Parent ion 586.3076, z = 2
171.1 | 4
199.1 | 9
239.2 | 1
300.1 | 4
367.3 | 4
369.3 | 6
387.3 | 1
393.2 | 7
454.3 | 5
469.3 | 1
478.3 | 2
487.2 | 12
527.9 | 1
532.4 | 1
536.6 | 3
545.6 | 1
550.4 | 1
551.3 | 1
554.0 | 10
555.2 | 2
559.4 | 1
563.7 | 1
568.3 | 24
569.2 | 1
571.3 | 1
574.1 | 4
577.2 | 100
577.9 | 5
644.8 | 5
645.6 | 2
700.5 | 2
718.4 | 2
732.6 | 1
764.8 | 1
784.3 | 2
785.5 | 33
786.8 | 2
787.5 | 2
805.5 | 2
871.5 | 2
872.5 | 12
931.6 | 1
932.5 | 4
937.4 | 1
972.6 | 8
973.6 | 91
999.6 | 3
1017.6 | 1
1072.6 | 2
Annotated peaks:
y3 367.3
y4 454.3
y7 785.5
y7 2+ 393.2
y8 872.5
y9 973.6
y9 2+ 487.2
b2 199.1
b3 300.1
b7 718.4
b8 805.5
y9-H2O 2+ 478.3
b4-H2O 369.3
b8-H2O 787.5
b10-H2O 999.6
a2 171.1
parent-H2O 2+ 577.2
Likeliest peptide: VVTSPSFSPDK(+8.01)
Certainty: 99%
Runners-up: none
Modified residues: a heavy SILAC label on K11 | Chemical formula: C46[13C]6H82N10[15N]2O18 | Precursor mass error: -0.5 ppm | Share of listed intensity explained: 76% | Bonds covered: 5 of 10 | Species: Staphylococcus aureus | Observed mass: 1170.601 Da | Residues whose order the peaks leave open: P5-F7, P9-K11

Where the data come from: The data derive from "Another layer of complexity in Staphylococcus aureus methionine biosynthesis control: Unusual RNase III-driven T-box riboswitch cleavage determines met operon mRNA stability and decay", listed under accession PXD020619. Material from Staphylococcus aureus subsp. aureus str. Newman was analysed. The protease here was trypsin. Dissociation method: CID. Fragment tolerance: 0.5 m/z.